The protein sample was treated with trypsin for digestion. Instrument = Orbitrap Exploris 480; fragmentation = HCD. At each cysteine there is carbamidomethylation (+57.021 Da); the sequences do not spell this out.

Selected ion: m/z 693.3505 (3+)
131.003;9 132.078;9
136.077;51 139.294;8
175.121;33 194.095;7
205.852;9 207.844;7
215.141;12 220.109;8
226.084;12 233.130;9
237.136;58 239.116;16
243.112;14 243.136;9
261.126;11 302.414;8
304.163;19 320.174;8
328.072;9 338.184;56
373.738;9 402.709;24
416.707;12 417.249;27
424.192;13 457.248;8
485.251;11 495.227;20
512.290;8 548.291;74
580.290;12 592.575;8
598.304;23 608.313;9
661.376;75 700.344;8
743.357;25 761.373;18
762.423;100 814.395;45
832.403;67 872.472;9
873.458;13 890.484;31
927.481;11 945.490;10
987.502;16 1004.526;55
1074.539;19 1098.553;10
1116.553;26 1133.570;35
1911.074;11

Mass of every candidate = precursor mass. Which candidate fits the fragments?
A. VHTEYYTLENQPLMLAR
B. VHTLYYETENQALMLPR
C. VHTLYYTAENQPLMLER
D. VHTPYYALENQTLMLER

D; VHTPYYALENQTLMLER. Per candidate, the matched b and y ions number 3 for A, 4 for B, 8 for C and 17 for D.

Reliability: near certain
Fragment ions:
- y1, 175.121
- y2, 304.163
- y3, 417.249
- y4, 548.291
- y5, 661.376
- y6, 762.423
- y7, 890.484
- y8, 1004.526
- y9, 1133.570
- b2, 237.136
- b3, 338.184
- b5, 598.304
- b6, 761.373
- b7, 832.403
- b7 2+, 416.707
- b8, 945.490
- b9, 1074.539
- y7-H2O, 872.472
- y7-NH3, 873.458
- y8-NH3, 987.502
- y9-NH3, 1116.553
- b3-H2O, 320.174
- b5-H2O, 580.290
- b6-H2O, 743.357
- b7-H2O, 814.395
- b8-H2O, 927.481
- b12-H2O 2+, 700.344
- internal TL, 215.141
- internal PY-CO, 233.130
- internal HT, 239.116
- internal NQ, 243.112
- internal LE, 243.136
- internal PY, 261.126
- internal PYY, 424.192
- internal PYYA, 495.227
- internal PYYAL, 608.313
- immonium Y, 136.077